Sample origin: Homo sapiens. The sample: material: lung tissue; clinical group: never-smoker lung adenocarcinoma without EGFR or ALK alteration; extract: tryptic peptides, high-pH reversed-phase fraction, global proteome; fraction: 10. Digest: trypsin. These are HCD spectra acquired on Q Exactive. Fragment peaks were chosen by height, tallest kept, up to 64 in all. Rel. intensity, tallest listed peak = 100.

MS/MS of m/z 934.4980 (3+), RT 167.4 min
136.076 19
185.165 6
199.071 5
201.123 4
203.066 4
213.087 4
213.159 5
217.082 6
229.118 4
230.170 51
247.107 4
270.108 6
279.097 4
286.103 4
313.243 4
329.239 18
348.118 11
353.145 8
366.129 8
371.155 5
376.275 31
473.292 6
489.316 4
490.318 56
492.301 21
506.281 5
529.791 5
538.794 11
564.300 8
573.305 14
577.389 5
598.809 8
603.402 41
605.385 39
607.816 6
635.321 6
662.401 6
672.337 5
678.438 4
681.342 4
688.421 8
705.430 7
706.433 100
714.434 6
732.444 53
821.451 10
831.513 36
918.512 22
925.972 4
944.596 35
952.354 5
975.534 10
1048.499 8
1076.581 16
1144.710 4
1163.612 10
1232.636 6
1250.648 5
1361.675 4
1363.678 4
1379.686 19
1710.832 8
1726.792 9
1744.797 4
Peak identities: {"imm Y": 136.076, "int(LV-CO)": 185.165, "int(SE-H2O)": 199.071, "int(SI)": 201.123, "int(DS)": 203.066, "int(PD)": 213.087, "int(LV)": 213.159, "int(SE)": 217.082, "int(VE)": 229.118, "cleaved tag": 230.170, "int(PDG)": 270.108, "int(YD)": 279.097, "b1": 329.239, "int(YDS-H2O)": 348.118, "int(YDS)": 366.129, "int(TPDG)": 371.155, "y1": 376.275, "y2-NH3": 473.292, "y2": 490.318, "b2": 492.301, "a3": 577.389, "y3": 603.402, "b3": 605.385, "a4": 678.438, "b4-H2O": 688.421, "b4": 706.433, "y4-H2O": 714.434, "y4": 732.444, "y5": 831.513, "b6": 918.512, "y6": 944.596, "b7": 975.534, "b8": 1076.581, "y8": 1144.710, "b9": 1163.612, "b10-H2O": 1232.636, "b10": 1250.648, "b11-H2O": 1361.675, "b11": 1379.686, "b14-H2O": 1726.792, "b14": 1744.797}
ID: [TMT6plex]-VYLTPDGTSSEYDSILVEINK[TMT6plex]
Estimated probability: 0.99
Alternatives: none found
Modified residues: a TMT 6/10/11-plex tag on the N-terminus and a TMT 6/10/11-plex tag on K21 | Monoisotopic mass: 2800.4788 Da | Error: -2.4 ppm | Explained intensity: 83% | Cleavages seen: 18 of 20 | Measured neutral mass: 2800.472 Da | Order not shown by the fragments: P5-D6, Y12-D13